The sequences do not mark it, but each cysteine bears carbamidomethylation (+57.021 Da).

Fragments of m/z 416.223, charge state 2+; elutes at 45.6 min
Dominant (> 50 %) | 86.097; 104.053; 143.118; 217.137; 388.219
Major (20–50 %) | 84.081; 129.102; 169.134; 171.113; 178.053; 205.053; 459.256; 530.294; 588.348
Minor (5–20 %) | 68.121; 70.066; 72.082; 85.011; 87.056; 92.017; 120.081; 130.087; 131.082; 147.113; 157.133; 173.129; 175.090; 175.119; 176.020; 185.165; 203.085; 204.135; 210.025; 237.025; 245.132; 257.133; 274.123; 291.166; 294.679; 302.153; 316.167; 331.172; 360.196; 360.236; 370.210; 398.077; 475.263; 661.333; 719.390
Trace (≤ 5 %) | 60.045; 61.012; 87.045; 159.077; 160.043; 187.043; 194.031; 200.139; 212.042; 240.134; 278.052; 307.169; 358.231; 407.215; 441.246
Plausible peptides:
#1 GLMAAPSGK: 0.99
Elemental formula: C35H62N10O11S | Intensity explained: 60% | Bond coverage: 7 of 8 | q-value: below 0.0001 | Observed mass: 830.431 Da | Residues whose order the peaks leave open: G1-L2
Peak identities:
* 147.113 = y1
* 204.135 = y2
* 291.166 = y3
* 388.219 = y4
* 459.256 = y5
* 530.294 = y6
* 661.333 = y7
* 331.172 = y7 2+
* 171.113 = b2
* 302.153 = b3
* 129.102 = y1-H2O
* 130.087 = y1-NH3
* 370.210 = y4-H2O
* 441.246 = y5-H2O
* 143.118 = a2
* 407.215 = precursor-H2O 2+
* 175.090 = internal-MA-CO
* 203.085 = internal-MA
* 240.134 = internal-AAP
* 274.123 = internal-MAA
* 316.167 = internal-LMA
* 60.045 = imm. S
* 70.066 = imm. P
* 84.081 = imm. K-NH3
* 86.097 = imm. L/I
* 104.053 = imm. M
Likely also present: IMLDGKR (2+, m/z 416.74): y1 175.119, b2 245.132, y3 360.236, y4 475.263, y5 588.348, y6 719.390

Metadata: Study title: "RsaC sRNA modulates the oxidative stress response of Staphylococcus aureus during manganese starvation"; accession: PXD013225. Species sampled: Staphylococcus aureus. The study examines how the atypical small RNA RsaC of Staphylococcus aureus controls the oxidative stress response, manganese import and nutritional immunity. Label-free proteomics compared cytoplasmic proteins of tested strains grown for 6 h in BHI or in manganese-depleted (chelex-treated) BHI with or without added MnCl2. Cytoplasmic protein extracts from cells grown 6 h, trypsin digestion, label-free spectral count nanoLC-MS/MS (TripleTOF 5600 or Q Exactive), in triplicate. Recorded for this sample: material: cytoplasmic proteins; method: label-free nanoLC-MS/MS. Protein cleavage by trypsin.